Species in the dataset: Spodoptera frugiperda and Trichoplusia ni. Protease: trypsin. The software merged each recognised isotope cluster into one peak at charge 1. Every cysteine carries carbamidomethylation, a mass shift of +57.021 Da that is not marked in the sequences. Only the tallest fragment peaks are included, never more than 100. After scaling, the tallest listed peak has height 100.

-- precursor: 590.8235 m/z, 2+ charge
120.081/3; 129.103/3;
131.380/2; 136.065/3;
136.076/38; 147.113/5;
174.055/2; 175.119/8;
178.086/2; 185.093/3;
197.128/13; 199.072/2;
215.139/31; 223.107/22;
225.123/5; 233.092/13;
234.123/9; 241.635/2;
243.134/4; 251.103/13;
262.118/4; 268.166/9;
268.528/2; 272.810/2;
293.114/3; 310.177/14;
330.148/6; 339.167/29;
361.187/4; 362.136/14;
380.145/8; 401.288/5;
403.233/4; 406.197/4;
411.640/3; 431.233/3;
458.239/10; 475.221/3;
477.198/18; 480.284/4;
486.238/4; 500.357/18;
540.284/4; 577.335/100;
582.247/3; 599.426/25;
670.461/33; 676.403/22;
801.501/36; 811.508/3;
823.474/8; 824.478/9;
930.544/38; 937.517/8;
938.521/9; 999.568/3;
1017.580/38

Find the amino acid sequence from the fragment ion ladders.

A neutral mass of 1179.632 Da follows from the precursor at m/z 590.8235 with charge 2+.

The y series is read from the C-terminus and starts from water plus a proton (19.018):
y1 175.119: +156.101 = R
y3 401.288: +226.169 = a mass that would fit L/I + L/I
y4 500.357: +99.069 = V
y5 599.426: +99.069 = V
y6 670.461: +71.035 = A
y7 801.501: +131.040 = M
y8 930.544: +129.043 = E
y9 1017.580: +87.036 = S
Whole peptide (MH+) minus the last y ion: 163.06 = Y

The b ions, taken from the N-terminus, build up from a proton (1.007):
b2 251.103: +250.096 = possibly S + Y
b3 380.145: +129.042 = E

What the steps support is YSEMAVV[226.169]R; they leave the rest open.

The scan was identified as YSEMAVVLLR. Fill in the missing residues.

LL accounts for the 226.169 gap (calc. 226.168).
Total: 1179.632 Da calculated, 1179.632 Da from the precursor.

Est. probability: 0.99
Fragment ions: 175.119 (y1 +R) | 401.288 (y3 +LL) | 500.357 (y4 +V) | 599.426 (y5 +V) | 670.461 (y6 +A) | 801.501 (y7 +M) | 930.544 (y8 +E) | 1017.580 (y9 +S) | 251.103 (b2 +YS) | 380.145 (b3 +E) | 999.568 (y9-H2O) | 233.092 (b2-H2O) | 362.136 (b3-H2O) | 223.107 (a2) | 136.076 (imm Y)